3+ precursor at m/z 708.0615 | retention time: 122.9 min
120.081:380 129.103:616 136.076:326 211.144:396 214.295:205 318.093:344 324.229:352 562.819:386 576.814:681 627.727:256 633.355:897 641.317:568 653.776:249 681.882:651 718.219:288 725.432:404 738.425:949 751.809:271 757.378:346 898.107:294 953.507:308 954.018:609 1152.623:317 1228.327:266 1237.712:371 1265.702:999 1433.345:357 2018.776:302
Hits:
  DEFLAHRIGLIPLISDDVV, 0.90
PTMs: none
Calculated monoisotopic mass: 2121.1470 Da
Mass error: +7.4 ppm
Share of listed intensity explained: 58%
Species: Trichoplusia ni
Residues the ladder does not order: D1-L10, I14-D17
Assignments:
120.081 380 F immonium
129.103 616 none
136.076 326 none
211.144 396 internal IP
214.295 205 none
318.093 344 internal SDD
324.229 352 internal LIP
562.819 386 none
576.814 681 b10++
627.727 256 none
633.355 897 b11++
641.317 568 internal PLISDD
653.776 249 none
681.882 651 b12++
718.219 288 none
725.432 404 none
738.425 949 b13++
751.809 271 none
757.378 346 none
898.107 294 none
953.507 308 b17++
954.018 609 none
1152.623 317 b10
1228.327 266 none
1237.712 371 a11
1265.702 999 b11
1433.345 357 none
2018.776 302 none

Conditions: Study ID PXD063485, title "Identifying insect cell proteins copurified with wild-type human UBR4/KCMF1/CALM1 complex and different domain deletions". The biological source of the sample is Trichoplusia ni. The sample: strain: High Five cells; material: purified recombinant human UBR4/KCMF1/CALM1 complex with copurified insect proteins; extract: HisTrap affinity and size-exclusion purification. Protease for the digest: Asp-N. Spectra were acquired by HCD fragmentation; the instrument was Orbitrap Exploris 480.